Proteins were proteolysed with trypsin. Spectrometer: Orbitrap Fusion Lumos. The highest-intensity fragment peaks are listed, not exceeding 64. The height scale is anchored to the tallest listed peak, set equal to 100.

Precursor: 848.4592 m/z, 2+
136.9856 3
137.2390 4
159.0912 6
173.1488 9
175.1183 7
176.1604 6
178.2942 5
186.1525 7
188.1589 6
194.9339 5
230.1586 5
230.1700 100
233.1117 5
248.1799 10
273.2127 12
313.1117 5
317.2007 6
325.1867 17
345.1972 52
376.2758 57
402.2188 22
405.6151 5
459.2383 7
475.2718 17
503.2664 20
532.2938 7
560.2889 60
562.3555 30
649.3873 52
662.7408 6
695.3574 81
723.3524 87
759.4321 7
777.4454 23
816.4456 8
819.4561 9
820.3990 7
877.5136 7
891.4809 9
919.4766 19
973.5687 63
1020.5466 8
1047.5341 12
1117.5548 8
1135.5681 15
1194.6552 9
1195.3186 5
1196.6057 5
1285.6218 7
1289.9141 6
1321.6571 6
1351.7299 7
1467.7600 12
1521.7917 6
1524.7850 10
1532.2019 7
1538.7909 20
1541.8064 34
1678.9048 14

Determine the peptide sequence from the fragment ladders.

The uncharged mass of the precursor at m/z 848.4592 (2+) is 1694.904 Da.

Stepping through the y ions from the C-terminus, beginning from water plus a proton (19.018):
y1 376.2758: +357.2580 = K(+229.16)
y2 562.3555: +186.0797 = W
y3 649.3873: +87.0318 = S
y4 777.4454: +128.0581 = Q
y6 973.5687: +196.1233 = possibly P + V
y? 1351.7299: +378.1612 = a gap, left open
Delta mass, final y ion to intact peptide (MH+): 344.18 = D with the terminal +229.16

b ladder as read from the N-terminus, with a proton (1.007) as the base:
b1 345.1972: +344.1899 = D with the terminal +229.16
b2 402.2188: +57.0216 = G
b3 503.2664: +101.0476 = T
b4 560.2889: +57.0225 = G
b5 723.3524: +163.0635 = Y
b6 820.3990: +97.0466 = P
b7 919.4766: +99.0776 = V
b8 1047.5341: +128.0575 = Q
Beyond the last b ion, up to the whole peptide (MH+, less water): 630.37 = a gap, left open

Result: [+229.1629]-DGTGYPVQSWK[+229.1629], 1694.903 Da (calculated).

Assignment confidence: firm, 99%
Peak assignments: imm(W) at 159.0912, cleaved tag at 230.1700, a1 at 317.2007, internal PVQ at 325.1867, b1 at 345.1972, y1 at 376.2758, b2 at 402.2188, a3 at 475.2718, b3 at 503.2664, a4 at 532.2938, b4 at 560.2889, y2 at 562.3555, y3 at 649.3873, a5 at 695.3574, b5 at 723.3524, y4-H2O at 759.4321, y4 at 777.4454, b6 at 820.3990, a7 at 891.4809, b7 at 919.4766, y6 at 973.5687, b8 at 1047.5341, y10 at 1351.7299